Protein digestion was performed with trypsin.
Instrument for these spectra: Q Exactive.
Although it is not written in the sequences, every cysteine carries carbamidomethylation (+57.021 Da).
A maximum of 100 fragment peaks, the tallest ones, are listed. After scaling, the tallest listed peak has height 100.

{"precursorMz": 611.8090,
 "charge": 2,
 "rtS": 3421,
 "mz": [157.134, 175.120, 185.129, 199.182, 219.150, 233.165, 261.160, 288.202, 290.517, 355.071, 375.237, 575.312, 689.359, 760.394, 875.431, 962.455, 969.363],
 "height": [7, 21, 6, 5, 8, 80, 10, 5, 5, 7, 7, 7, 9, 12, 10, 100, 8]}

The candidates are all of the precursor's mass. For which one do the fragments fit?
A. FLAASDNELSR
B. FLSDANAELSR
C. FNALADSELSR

Best fit: B
Match counts for b and y ions: 4 for A, 8 for B and 2 for C.

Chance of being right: 99%
Fragment ions: 962.46 [y9]; 233.17 [a2]; 175.12 [y1]; 760.39 [y7]; 875.43 [y8]; 261.16 [b2]; 689.36 [y6]; 575.31 [y5]; 375.24 [y3]